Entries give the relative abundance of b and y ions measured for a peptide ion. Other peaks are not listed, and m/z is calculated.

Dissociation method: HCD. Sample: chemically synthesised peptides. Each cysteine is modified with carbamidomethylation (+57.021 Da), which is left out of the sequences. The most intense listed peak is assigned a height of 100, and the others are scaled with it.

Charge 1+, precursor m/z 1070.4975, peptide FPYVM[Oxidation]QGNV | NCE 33
• 232.129 → 7 y2;
• 245.128 → 69 b2;
• 289.151 → 5 y3;
• 408.192 → 100 b3;
• 417.209 → 16 y4;
• 507.260 → 60 b4;
• 564.245 → 21 y5;
• 654.296 → 28 b5;
• 663.313 → 4 y6;
• 782.354 → 10 b6;
• 839.376 → 3 b7;
• 923.429 → 8 y8;
• 953.419 → 4 b8

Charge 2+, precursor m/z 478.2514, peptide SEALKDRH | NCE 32
• 156.077 → 23 y1;
• 217.082 → 100 b2;
• 278.154 → 15 y4^2;
• 288.119 → 72 b3;
• 312.178 → 21 y2;
• 334.696 → 24 y5^2;
• 370.214 → 54 y6^2;
• 401.203 → 6 b4;
• 427.205 → 39 y3;
• 434.735 → 14 y7^2;
• 555.300 → 83 y4;
• 644.325 → 8 b6;
• 668.384 → 45 y5;
• 739.421 → 77 y6;
• 800.426 → 11 b7

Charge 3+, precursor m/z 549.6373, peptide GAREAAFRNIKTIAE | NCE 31
• 148.060 → 66 y1;
• 219.098 → 91 y2;
• 285.167 → 3 b3;
• 332.182 → 6 y3;
• 430.230 → 12 b8^2;
• 487.252 → 9 b9^2;
• 543.794 → 31 b10^2;
• 556.284 → 3 b6;
• 561.324 → 3 y5;
• 607.841 → 100 b11^2;
• 617.351 → 6 y11^2;
• 658.365 → 53 b12^2;
• 681.872 → 3 y12^2;
• 714.907 → 88 b13^2;
• 750.426 → 47 b14^2;
• 759.923 → 6 y13^2

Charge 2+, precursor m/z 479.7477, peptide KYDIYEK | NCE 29
• 147.113 → 53 y1;
• 276.155 → 23 y2;
• 292.166 → 7 b2;
• 407.193 → 13 b3;
• 439.219 → 41 y3;
• 520.277 → 13 b4;
• 552.303 → 24 y4;
• 667.330 → 61 y5;
• 683.340 → 11 b5;
• 812.383 → 17 b6;
• 830.393 → 100 y6

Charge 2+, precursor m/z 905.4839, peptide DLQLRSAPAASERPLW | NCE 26
• 357.177 → 4 b3;
• 415.234 → 7 y3;
• 470.261 → 2 b4;
• 571.335 → 8 y4;
• 626.362 → 5 b5;
• 698.371 → 33 b13^2;
• 713.394 → 2 b6;
• 784.431 → 5 b7;
• 787.410 → 2 y6;
• 791.428 → 2 y14^2;
• 803.439 → 12 b15^2;
• 847.970 → 100 y15^2;
• 858.447 → 1 y7;
• 1023.558 → 2 b10;
• 1026.537 → 9 y9;
• 1097.574 → 4 y10;
• 1184.606 → 6 y11;
• 1239.633 → 4 b12

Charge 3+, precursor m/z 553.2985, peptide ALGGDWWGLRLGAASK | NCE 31
• 147.113 → 4 y1;
• 185.128 → 12 b2;
• 234.145 → 7 y2;
• 242.150 → 1 b3;
• 305.182 → 2 y3;
• 433.241 → 2 y5;
• 436.769 → 2 y9^2;
• 529.809 → 7 y10^2;
• 546.325 → 2 y6;
• 622.849 → 16 y11^2;
• 680.362 → 3 y12^2;
• 702.426 → 3 y7;
• 708.873 → 9 y13^2;
• 737.383 → 100 y14^2;
• 793.926 → 4 y15^2;
• 815.510 → 2 y8;
• 872.531 → 13 y9;
• 1058.611 → 7 y10

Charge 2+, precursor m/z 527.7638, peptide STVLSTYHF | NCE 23
• 166.086 → 38 y1;
• 189.087 → 35 b2;
• 288.155 → 32 b3;
• 303.145 → 9 y2;
• 401.239 → 18 b4;
• 433.724 → 19 y7^2;
• 445.224 → 3 b8^2;
• 466.208 → 6 y3;
• 484.248 → 3 y8^2;
• 488.271 → 4 b5;
• 567.256 → 12 y4;
• 654.288 → 100 y5;
• 767.372 → 98 y6;
• 866.441 → 57 y7

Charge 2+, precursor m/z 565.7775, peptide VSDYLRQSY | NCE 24
• 182.081 → 26 y1;
• 187.108 → 56 b2;
• 269.113 → 21 y2;
• 302.135 → 26 b3;
• 397.172 → 6 y3;
• 415.214 → 4 y6^2;
• 431.725 → 5 b7^2;
• 465.198 → 12 b4;
• 472.727 → 7 y7^2;
• 475.241 → 26 b8^2;
• 516.243 → 11 y8^2;
• 553.273 → 49 y4;
• 578.282 → 9 b5;
• 666.357 → 49 y5;
• 734.383 → 14 b6;
• 829.420 → 37 y6;
• 862.442 → 19 b7;
• 944.447 → 100 y7;
• 949.474 → 22 b8;
• 1031.479 → 79 y8

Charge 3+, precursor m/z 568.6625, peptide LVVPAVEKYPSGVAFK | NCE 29
• 147.113 → 2 y1;
• 213.160 → 48 b2;
• 294.181 → 3 y2;
• 312.228 → 6 b3;
• 353.200 → 5 y7^2;
• 365.218 → 3 y3;
• 498.779 → 1 y9^2;
• 521.308 → 1 y5;
• 563.301 → 1 y10^2;
• 608.340 → 2 y6;
• 612.835 → 7 y11^2;
• 648.353 → 10 y12^2;
• 696.880 → 100 y13^2;
• 705.393 → 17 y7;
• 746.414 → 51 y14^2;
• 795.948 → 6 y15^2;
• 868.456 → 12 y8;
• 996.551 → 6 y9;
• 1125.594 → 7 y10;
• 1224.662 → 2 y11;
• 1295.699 → 2 y12

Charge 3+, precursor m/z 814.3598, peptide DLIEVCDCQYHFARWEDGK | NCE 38
• 147.113 → 11 y1;
• 204.134 → 32 y2;
• 229.118 → 100 b2;
• 319.161 → 21 y3;
• 342.202 → 32 b3;
• 448.204 → 9 y4;
• 471.245 → 12 b4;
• 634.283 → 9 y5;
• 654.810 → 3 y10^2;
• 790.384 → 16 y6;
• 798.854 → 21 y12^2;
• 856.368 → 8 y13^2;
• 861.421 → 23 y7;
• 936.383 → 16 y14^2;
• 985.917 → 11 y15^2;
• 1008.490 → 31 y8;
• 1050.439 → 10 y16^2;
• 1145.549 → 27 y9;
• 1308.612 → 10 y10

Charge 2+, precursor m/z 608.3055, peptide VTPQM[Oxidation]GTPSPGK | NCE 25
• 201.123 → 5 b2;
• 301.187 → 3 y3;
• 485.272 → 3 y5;
• 508.247 → 100 y10^2;
• 558.771 → 5 y11^2;
• 643.341 → 2 y7;
• 790.376 → 2 y8;
• 1015.488 → 10 y10

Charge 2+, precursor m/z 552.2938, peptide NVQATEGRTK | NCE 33
• 147.113 → 4 y1;
• 214.119 → 31 b2;
• 342.177 → 20 b3;
• 413.214 → 8 b4;
• 445.738 → 27 y8^2;
• 461.283 → 16 y4;
• 495.272 → 11 y9^2;
• 590.326 → 14 y5;
• 691.373 → 39 y6;
• 762.410 → 100 y7;
• 856.427 → 4 b8;
• 890.469 → 91 y8

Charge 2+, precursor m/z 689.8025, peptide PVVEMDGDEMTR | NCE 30
• 175.119 → 10 y1;
• 197.128 → 96 b2;
• 296.197 → 33 b3;
• 407.207 → 6 y3;
• 425.239 → 26 b4;
• 536.250 → 19 y4;
• 556.280 → 3 b5;
• 591.742 → 2 y10^2;
• 671.307 → 3 b6;
• 708.298 → 45 y6;
• 823.325 → 34 y7;
• 954.366 → 51 y8;
• 1083.408 → 65 y9;
• 1182.477 → 100 y10;
• 1281.545 → 15 y11

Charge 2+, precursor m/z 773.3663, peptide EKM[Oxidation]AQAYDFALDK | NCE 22
• 147.113 → 33 y1;
• 258.145 → 38 b2;
• 262.140 → 42 y2;
• 375.224 → 29 y3;
• 405.180 → 36 b3;
• 446.261 → 16 y4;
• 476.217 → 11 b4;
• 586.258 → 13 b10^2;
• 593.329 → 96 y5;
• 604.276 → 38 b5;
• 644.798 → 38 y11^2;
• 675.313 → 16 b6;
• 700.314 → 13 b12^2;
• 708.356 → 33 y6;
• 708.845 → 64 y12^2;
• 871.420 → 69 y7;
• 942.457 → 100 y8;
• 953.403 → 82 b8;
• 1070.515 → 49 y9;
• 1141.552 → 84 y10;
• 1171.509 → 13 b10;
• 1284.593 → 16 b11;
• 1288.588 → 87 y11